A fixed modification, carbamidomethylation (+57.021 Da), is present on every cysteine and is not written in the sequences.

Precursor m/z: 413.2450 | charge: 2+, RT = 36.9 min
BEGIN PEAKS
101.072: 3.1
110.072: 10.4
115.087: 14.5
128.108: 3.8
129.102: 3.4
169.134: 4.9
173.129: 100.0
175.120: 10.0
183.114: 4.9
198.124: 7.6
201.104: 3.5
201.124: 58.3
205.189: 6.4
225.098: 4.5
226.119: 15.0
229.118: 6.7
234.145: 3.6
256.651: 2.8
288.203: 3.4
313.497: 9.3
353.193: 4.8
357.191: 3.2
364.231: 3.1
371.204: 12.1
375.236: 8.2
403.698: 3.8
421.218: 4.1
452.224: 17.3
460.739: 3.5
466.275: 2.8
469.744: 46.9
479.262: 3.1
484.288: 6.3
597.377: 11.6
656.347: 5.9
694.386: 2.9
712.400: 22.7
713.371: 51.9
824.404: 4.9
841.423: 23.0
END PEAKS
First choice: IDIIHSK
Confidence in the match: high
Molecular formula: C37H64N10O11
Bonds covered: 5 of 6
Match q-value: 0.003
Precursor neutral mass: 824.475 Da
Assigned peaks:
* 110.07 = immonium H
* 129.10 = y1-H2O
* 201.12 = a2
* 229.12 = b2
* 234.15 = y2
* 353.19 = y3-H2O
* 371.20 = y3
* 466.28 = y4-H2O
* 479.26 = internal DIIH
* 484.29 = y4
* 597.38 = y5
* 694.39 = y6-H2O
* 712.40 = y6

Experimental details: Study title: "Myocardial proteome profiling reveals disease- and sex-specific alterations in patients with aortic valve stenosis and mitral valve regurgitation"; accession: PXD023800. The sample material stems from Homo sapiens. Left ventricular myocardial biopsies from patients with aortic valve stenosis, mitral valve regurgitation and healthy donor hearts were profiled by label-free proteomics to find disease- and sex-specific protein changes. Individual samples were measured on an Orbitrap Fusion, and a pooled reference peptide mix from all groups was measured on a Q Exactive HF-X. Conditions of this sample: run type: pooled QC; method: Q Exactive HF-X, label-free data-dependent acquisition, unfractionated. Protease for the digest: trypsin. Method used for fragmentation: HCD.